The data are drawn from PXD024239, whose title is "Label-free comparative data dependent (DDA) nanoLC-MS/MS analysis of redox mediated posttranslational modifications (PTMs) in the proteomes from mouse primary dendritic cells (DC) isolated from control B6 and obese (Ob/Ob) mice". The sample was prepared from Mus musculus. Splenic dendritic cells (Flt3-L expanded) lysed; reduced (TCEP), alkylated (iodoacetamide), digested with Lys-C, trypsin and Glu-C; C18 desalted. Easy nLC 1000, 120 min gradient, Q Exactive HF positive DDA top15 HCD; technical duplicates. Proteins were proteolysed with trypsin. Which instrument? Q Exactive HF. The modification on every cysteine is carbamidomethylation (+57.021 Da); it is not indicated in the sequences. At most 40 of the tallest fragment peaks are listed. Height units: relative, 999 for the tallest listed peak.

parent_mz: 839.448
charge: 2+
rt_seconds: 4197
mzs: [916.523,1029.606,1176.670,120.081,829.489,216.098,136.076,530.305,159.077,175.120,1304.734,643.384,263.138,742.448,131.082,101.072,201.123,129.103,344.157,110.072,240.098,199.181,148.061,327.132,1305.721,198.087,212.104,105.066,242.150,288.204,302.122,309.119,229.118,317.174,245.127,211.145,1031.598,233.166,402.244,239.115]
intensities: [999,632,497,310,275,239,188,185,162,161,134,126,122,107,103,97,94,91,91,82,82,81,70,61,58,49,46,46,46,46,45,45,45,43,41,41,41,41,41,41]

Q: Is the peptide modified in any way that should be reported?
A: The answer is no.

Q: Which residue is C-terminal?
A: R (arginine).

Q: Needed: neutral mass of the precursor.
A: It comes to 1676.881 Da, via (m/z − 1.00728) × 2.

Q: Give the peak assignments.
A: 175.120: y1 | 288.204: y2 | 402.244: y3 | 530.305: y4 | 643.384: y5 | 829.489: y7 | 916.523: y8 | 1029.606: y9 | 1176.670: y10 | 1304.734: y11 | 159.077: b2 | 131.082: a2 | 198.087: internal-SQ-H2O | 201.123: internal-LS | 216.098: internal-SQ | 242.150: internal-IQ | 344.157: internal-SQQ | 101.072: immonium Q | 120.081: immonium F

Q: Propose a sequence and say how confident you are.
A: SASQQFLSSVIQNLR
Probability: 99%
Runners-up: none close

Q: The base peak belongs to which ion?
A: m/z 916.523: y8, the last 8 residues (SSVIQNLR), charge 1+.